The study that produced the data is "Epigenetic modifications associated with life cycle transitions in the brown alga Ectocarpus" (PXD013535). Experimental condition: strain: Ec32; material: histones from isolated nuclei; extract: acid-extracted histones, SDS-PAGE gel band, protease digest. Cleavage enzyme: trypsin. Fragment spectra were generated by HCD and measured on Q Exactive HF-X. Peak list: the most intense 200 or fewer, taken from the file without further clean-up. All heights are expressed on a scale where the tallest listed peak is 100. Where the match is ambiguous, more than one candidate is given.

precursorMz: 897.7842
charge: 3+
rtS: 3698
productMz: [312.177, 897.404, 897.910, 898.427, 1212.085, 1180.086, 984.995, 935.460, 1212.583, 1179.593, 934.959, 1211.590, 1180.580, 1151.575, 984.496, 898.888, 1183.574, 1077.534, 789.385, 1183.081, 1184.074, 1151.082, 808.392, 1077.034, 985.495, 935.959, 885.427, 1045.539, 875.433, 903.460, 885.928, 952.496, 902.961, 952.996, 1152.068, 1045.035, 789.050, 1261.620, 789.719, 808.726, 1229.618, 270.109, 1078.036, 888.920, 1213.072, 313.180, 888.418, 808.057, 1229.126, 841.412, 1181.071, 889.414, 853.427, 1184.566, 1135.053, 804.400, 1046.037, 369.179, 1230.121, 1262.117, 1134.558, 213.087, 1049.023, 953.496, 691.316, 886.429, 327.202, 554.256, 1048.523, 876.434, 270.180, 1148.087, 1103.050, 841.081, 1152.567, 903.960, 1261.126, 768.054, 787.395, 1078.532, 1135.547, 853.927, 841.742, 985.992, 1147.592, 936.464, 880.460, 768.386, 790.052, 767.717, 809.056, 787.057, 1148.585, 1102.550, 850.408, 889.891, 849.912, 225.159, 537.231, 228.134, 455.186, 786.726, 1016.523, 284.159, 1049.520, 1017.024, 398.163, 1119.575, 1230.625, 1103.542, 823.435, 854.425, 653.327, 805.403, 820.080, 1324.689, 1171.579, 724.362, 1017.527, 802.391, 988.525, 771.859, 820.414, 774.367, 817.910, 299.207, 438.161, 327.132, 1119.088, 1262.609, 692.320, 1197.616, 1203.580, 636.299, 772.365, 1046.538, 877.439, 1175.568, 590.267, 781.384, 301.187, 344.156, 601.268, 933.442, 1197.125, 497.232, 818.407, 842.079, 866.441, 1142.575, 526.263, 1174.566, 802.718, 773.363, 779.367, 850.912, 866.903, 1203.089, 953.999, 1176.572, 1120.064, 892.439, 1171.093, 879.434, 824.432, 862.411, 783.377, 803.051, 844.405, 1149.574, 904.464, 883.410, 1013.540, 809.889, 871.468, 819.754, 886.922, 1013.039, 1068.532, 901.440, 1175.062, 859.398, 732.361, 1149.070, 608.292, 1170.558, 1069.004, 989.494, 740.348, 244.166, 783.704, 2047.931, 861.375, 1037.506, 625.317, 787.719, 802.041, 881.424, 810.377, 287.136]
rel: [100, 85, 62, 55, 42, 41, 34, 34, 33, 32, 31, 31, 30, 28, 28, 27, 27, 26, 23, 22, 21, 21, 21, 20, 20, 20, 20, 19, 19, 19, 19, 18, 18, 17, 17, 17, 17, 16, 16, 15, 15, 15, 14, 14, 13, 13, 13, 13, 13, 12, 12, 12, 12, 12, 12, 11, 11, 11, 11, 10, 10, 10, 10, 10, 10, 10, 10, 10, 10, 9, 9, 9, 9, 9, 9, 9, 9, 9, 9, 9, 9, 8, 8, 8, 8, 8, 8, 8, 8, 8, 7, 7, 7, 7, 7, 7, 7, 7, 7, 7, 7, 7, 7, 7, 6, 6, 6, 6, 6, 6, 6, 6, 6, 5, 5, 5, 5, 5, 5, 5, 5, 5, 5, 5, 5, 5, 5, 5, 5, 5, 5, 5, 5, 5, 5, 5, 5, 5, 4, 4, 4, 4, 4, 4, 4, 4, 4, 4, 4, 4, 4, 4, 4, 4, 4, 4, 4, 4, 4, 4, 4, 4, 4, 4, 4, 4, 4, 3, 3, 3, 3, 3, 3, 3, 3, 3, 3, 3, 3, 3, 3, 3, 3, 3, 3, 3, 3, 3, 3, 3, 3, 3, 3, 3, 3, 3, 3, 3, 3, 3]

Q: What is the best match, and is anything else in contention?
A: AVVGPDGQVVARPM(ox)M(ox)YLALTYDHR
Estimated probability: 99%

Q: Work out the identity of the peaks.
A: 312.18 -> y2 | 1212.09 -> y21(2+) iso1 | 1180.09 -> y21-CH4SO(2+) iso1 | 985.00 -> y16(2+) iso1 | 935.46 -> y15(2+) iso1 | 1212.58 -> y21(2+) iso2 | 1179.59 -> y21-CH4SO(2+) | 934.96 -> y15(2+) | 1211.59 -> y21(2+) | 1180.58 -> y21-CH4SO(2+) iso2 | 1151.58 -> y20-CH4SO(2+) iso1 | 984.50 -> y16(2+) | 1183.57 -> y20(2+) iso1 | 1077.53 -> y18(2+) iso1 | 1183.08 -> y20(2+) | 1184.07 -> y20(2+) iso2 | 1151.08 -> y20-CH4SO(2+) | 808.39 -> y21(3+) iso1 | 1077.03 -> y18(2+) | 985.50 -> y16(2+) iso2 | 935.96 -> y15(2+) iso2 | 885.43 -> y14(2+) | 1045.54 -> y18-CH4SO(2+) iso1 | 875.43 -> y7 | 903.46 -> y15-CH4SO(2+) iso1 | 885.93 -> y14(2+) iso1 | 952.50 -> y16-CH4SO(2+) | 902.96 -> y15-CH4SO(2+) | 953.00 -> y16-CH4SO(2+) iso1 | 1152.07 -> y20-CH4SO(2+) iso2 | 1045.04 -> y18-CH4SO(2+) | 1261.62 -> y22(2+) iso1 | 808.73 -> y21(3+) iso2 | 1229.62 -> y22-CH4SO(2+) iso1 | 270.11 -> internal GPD | 1078.04 -> y18(2+) iso2 | 313.18 -> y2 iso1 | 808.06 -> y21(3+) | 1229.13 -> y22-CH4SO(2+) | 841.41 -> y22(3+) iso1 | 1181.07 -> y21-CH4SO(2+) iso3 | 853.43 -> y14-CH4SO(2+) | 1184.57 -> y20(2+) iso3 | 1135.05 -> y19(2+) iso1 | 804.40 -> y6 | 1046.04 -> y18-CH4SO(2+) iso2 | 369.18 -> internal VGPD | 1230.12 -> y22-CH4SO(2+) iso2 | 1262.12 -> y22(2+) iso2 | 1134.56 -> y19(2+) | 213.09 -> internal PD | 1049.02 -> y17(2+) iso1 | 953.50 -> y16-CH4SO(2+) iso2 | 691.32 -> y5 | 886.43 -> y14(2+) iso2 | 327.20 -> b4 | 1048.52 -> y17(2+) | 876.43 -> y7 iso1 | 270.18 -> b3 | 1103.05 -> y19-CH4SO(2+) iso1 | 841.08 -> y22(3+) | 1152.57 -> y20-CH4SO(2+) iso3 | 903.96 -> y15-CH4SO(2+) iso2 | 1261.13 -> y22(2+) | 1078.53 -> y18(2+) iso3 | 1135.55 -> y19(2+) iso2 | 853.93 -> y14-CH4SO(2+) iso1 | 841.74 -> y22(3+) iso2 | 985.99 -> y16(2+) iso3 | 936.46 -> y15(2+) iso3 | 809.06 -> y21(3+) iso3 | 1102.55 -> y19-CH4SO(2+) | 850.41 -> y13(2+) iso1 | 849.91 -> y13(2+) | 228.13 -> internal QV | 1016.52 -> y17-CH4SO(2+) | 1049.52 -> y17(2+) iso2 | 1017.02 -> y17-CH4SO(2+) iso1 | 1230.63 -> y22-CH4SO(2+) iso3 | 1103.54 -> y19-CH4SO(2+) iso2 | 823.44 -> b9 | 854.43 -> y14-CH4SO(2+) iso2 | 805.40 -> y6 iso1 | 724.36 -> b8 | 1017.53 -> y17-CH4SO(2+) iso2 | 988.53 -> y8 | 771.86 -> y12(2+) | 817.91 -> y13-CH4SO(2+) | 299.21 -> a4 | 327.13 -> internal GPDG | 1262.61 -> y22(2+) iso3 | 692.32 -> y5 iso1 | 772.37 -> y12(2+) iso1 | 1046.54 -> y18-CH4SO(2+) iso3 | 877.44 -> y7 iso2 | 1175.57 -> y20-NH3(2+) iso2 | 590.27 -> y4 | 497.23 -> internal PDGQV | 818.41 -> y13-CH4SO(2+) iso1 | 842.08 -> y22(3+) iso3 | 1174.57 -> y20-NH3(2+) | 850.91 -> y13(2+) iso2 | 954.00 -> y16-CH4SO(2+) iso3 | 824.43 -> b9 iso1 | 904.46 -> y15-CH4SO(2+) iso3 | 1068.53 -> y18-NH3(2+) | 1175.06 -> y20-NH3(2+) iso1